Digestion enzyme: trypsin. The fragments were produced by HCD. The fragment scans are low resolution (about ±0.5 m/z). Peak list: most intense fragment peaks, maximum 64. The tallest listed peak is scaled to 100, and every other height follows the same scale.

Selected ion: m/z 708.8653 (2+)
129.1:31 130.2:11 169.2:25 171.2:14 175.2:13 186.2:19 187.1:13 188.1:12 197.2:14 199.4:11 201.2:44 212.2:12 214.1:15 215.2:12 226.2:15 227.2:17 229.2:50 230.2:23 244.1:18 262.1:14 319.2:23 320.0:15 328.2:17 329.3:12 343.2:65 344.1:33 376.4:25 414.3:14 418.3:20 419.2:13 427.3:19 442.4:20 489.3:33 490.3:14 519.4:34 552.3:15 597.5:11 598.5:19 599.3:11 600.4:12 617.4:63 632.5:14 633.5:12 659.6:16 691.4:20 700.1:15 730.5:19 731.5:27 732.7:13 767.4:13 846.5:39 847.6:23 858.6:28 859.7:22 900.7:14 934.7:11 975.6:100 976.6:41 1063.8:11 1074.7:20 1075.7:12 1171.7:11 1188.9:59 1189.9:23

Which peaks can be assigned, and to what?
262.1	y2
319.2	y3
418.3	y4
519.4	y5
632.5	y6
731.5	y7
846.5	y8
975.6	y9
1074.7	y10
1188.9	y11
659.6	y12++
229.2	b2
343.2	b3
442.4	b4
129.1	y1-H2O
767.4	b7-H2O
201.2	a2
414.3	a4
700.1	p-H2O++
847.6	y8 M+1
976.6	y9 M+1
1075.7	y10 M+1
1189.9	y11 M+1

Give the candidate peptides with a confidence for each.
VENVEDVLTVGDK, secure